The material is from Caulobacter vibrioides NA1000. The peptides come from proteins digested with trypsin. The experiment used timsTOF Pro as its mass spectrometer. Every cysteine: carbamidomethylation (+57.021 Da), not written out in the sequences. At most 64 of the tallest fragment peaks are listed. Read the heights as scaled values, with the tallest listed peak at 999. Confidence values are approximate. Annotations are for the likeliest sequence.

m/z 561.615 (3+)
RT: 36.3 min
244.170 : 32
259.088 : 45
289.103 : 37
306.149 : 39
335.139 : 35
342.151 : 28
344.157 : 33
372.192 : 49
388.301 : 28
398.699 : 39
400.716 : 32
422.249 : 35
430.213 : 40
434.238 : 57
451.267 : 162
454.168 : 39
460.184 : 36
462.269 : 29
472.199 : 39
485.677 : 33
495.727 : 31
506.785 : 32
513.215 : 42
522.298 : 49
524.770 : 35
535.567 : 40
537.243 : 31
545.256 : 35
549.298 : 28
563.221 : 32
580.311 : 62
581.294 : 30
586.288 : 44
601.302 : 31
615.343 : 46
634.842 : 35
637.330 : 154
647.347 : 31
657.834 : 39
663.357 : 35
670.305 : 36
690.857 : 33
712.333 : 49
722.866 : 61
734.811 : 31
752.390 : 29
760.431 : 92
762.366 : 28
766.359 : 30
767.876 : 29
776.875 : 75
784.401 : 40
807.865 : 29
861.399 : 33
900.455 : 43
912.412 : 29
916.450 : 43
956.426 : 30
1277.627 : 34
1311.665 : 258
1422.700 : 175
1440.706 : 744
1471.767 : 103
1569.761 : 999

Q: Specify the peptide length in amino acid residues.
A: The peptide is 13 residues long.

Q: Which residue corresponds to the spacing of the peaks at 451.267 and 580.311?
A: Peak-to-peak difference 129.044; matches glutamate (E), residue mass 129.043.

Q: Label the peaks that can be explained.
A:
mz,ion
451.267,y3
580.311,y4
637.330,y5
784.401,y6
1311.665,y10
1440.706,y11
1569.761,y12
434.238,y3-NH3
1422.700,y11-H2O
776.875,y12-NH3^2
752.390,b6-H2O

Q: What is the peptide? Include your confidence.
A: IEEIREEFGEYLR (near certain)
Another precursor seems to contribute: LVFEVAQHLGQSTVR (3+, m/z 561.98): y4 462.269, y6 647.347, y7 760.431, y13 1471.767